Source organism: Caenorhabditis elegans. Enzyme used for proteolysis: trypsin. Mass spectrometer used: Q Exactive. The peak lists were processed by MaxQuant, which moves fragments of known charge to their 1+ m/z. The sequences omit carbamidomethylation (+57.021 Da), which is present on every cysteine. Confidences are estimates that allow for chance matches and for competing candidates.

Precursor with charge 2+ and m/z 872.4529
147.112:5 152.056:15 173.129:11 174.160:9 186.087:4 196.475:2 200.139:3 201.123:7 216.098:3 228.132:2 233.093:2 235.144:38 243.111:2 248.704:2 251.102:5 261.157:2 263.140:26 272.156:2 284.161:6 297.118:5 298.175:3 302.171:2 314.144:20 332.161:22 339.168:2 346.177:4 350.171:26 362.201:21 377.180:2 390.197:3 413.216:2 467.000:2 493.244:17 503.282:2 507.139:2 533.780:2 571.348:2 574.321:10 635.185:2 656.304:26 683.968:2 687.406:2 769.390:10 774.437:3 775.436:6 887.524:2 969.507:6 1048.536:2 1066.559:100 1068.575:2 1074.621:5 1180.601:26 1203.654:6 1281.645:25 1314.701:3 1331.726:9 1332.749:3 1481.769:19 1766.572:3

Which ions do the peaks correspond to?
147.112 is y1 +K, 362.201 is y3 +SQ, 493.244 is y4 +M, 656.304 is y5 +Y, 769.390 is y6 +L, 969.507 is y8 +SL, 1066.559 is y9 +P, 533.780 is y9^2, 1180.601 is y10 +N, 1281.645 is y11 +T, 1481.769 is y13 +SL, 263.140 is b2 +VY, 350.171 is b3 +S, 332.161 is b3-H2O, 235.144 is a2, 173.129 is internal SL-CO, 201.123 is internal SL, 216.098 is internal TN, 233.093 is internal YS-H2O, 251.102 is internal YS, 284.161 is internal SLT-H2O, 298.175 is internal PSL, 302.171 is internal SLT, 574.321 is internal PSLLY

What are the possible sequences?
VYSLTNPSLLYMSQK
Confidence: almost certain, 99%
Lower-ranked matches: -

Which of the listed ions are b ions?
b2 and b3.